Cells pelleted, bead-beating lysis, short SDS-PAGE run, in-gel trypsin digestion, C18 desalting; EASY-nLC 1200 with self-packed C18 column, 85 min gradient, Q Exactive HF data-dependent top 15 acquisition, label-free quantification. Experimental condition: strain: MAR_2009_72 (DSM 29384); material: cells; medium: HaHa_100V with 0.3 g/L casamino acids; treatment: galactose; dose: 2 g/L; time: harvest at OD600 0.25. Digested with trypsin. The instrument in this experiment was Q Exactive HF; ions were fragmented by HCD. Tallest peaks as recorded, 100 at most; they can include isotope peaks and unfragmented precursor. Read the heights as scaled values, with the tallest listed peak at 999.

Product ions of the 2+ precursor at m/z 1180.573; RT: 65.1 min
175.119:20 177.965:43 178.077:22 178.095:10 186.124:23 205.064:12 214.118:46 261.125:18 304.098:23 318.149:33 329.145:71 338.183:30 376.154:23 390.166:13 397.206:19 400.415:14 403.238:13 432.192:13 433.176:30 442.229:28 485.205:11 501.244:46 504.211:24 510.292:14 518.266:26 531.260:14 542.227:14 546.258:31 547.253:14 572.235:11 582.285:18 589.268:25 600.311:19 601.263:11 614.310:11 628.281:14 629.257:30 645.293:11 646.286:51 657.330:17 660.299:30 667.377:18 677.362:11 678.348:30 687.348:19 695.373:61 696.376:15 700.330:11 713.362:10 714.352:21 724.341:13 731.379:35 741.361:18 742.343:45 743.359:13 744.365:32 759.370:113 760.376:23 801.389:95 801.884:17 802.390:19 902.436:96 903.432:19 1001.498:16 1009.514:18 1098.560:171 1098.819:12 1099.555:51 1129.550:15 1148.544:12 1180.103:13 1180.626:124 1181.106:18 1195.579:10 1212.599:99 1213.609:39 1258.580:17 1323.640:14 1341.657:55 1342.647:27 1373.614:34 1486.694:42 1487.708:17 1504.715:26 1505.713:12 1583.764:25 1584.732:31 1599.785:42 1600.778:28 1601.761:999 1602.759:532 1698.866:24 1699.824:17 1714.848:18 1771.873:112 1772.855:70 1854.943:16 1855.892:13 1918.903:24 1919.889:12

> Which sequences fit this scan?
NVDLM[+15.9949]GLPYENPVTGGSVYYR (probable)

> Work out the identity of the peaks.
y14	1601.761
y14 isotope	1602.759
y10	1098.560
b7	759.370
y16	1771.873
y11	1212.599
y8	902.436
y7	801.389
b3	329.145
b7-CH4SO	695.373
y12	1341.657
b6	646.286
y10 isotope	1099.555
y3	501.244
b2	214.118
b7-NH3	742.343
y13-H2O	1486.694
y11 isotope	1213.609
a7	731.379
int LM[+15.9949]G	318.149
y6	744.365
y14-NH3	1584.732
int DLM[+15.9949]G	433.176
b6-NH3	629.257
y2	338.183
b4	442.229
y13	1504.715
b5	589.268
y14-H2O	1583.764
y17	1918.903
int PYEN	504.211
a2	186.124
int DLM[+15.9949]	376.154
b7 isotope	760.376
y1	175.119
y4	600.311
y8 isotope	903.432
y7 isotope	802.390
y5	687.348
b7-H2O	741.361
int LM[+15.9949]	261.125
y15	1714.848
b6-CH4SO	582.285
y13-H2O isotope	1487.708
y9	1001.498
b7-CH4SO isotope	696.376
y12-H2O	1323.640
b6-H2O	628.281
int PYE	390.166
y13 isotope	1505.713
int M[+15.9949]G	205.064
int PYENPV	700.330
int PYENP	601.263
b5-NH3	572.235
y11-NH3	1195.579